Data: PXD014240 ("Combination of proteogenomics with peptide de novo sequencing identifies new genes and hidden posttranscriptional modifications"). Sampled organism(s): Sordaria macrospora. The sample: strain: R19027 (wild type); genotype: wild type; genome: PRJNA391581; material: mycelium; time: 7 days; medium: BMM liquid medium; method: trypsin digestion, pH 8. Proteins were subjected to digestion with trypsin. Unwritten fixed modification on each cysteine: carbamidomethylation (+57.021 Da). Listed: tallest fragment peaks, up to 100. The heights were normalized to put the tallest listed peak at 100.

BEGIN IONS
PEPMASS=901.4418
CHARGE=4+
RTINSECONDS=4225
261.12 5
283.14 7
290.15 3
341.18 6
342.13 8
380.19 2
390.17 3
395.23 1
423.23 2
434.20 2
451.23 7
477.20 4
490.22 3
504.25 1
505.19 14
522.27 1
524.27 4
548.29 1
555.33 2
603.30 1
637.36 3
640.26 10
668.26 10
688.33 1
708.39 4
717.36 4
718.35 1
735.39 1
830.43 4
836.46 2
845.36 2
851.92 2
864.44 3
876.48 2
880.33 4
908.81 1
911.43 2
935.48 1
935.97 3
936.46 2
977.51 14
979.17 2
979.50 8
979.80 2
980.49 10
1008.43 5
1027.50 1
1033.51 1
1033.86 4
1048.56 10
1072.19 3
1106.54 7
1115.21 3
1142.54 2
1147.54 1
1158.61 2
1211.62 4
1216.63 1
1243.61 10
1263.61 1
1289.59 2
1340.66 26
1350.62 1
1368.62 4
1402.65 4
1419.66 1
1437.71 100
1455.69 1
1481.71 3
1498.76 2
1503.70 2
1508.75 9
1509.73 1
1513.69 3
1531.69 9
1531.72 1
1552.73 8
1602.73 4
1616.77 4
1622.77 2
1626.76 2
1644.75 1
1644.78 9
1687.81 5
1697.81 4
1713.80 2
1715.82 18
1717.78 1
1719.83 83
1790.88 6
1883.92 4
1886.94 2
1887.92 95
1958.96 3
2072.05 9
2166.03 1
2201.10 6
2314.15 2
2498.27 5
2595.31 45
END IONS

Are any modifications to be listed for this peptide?
Modifications to report: none.

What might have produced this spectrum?
YPEDYPDKPPSLELAPAPNAPPHEFINIAEDR, secure, 99%

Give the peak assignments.
1437.71 [y12] | 1887.92 [y17] | 1719.83 [y15] | 2595.31 [y24] | 1340.66 [y11] | 1715.82 [b15] | 505.19 [b4] | 977.51 [y8] | 668.26 [b5] | 1243.61 [y10] | 640.26 [a5] | 1644.78 [b14] | 2072.05 [y19] | 1531.69 [b13] | 1508.75 [y13] | 342.13 [internal-PED] | 451.23 [internal-PAPNA] | 1106.54 [y9] | 283.14 [internal-APN] | 1790.88 [y16] | 341.18 [internal-PDK] | 2201.10 [y20] | 2498.27 [y23] | 1687.81 [a15] | 1008.43 [b8] | 261.12 [b2] | 1697.81 [b15-H2O] | 830.43 [y7] | 1616.77 [a14] | 1402.65 [b12] | 880.33 [b7] | 717.36 [y6] | 524.27 [internal-PPSLE] | 477.20 [a4] | 1883.92 [b17] | 935.97 [y17-NH3++] | 490.22 [y4] | 290.15 [y2] | 390.17 [b3] | 1958.96 [y18] | 1513.69 [b13-H2O] | 637.36 [internal-PPSLEL] | 979.17 [y27+++] | 1626.76 [b14-H2O] | 2314.15 [y21] | 380.19 [internal-PAPN] | 851.92 [y15-NH3++] | 1622.77 [y14] | 1503.70 [a13] | 2166.03 [b20] | 1033.51 [y28+++] | 935.48 [y17-H2O++] | 603.30 [y5] | 395.23 [internal-PPSL] | 548.29 [internal-PAPNAP] | 504.25 [internal-YPDK]

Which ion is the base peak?
The peak at m/z 1437.71 is the ion y12, which here means the last 12 residues (PPHEFINIAEDR), charge 1+.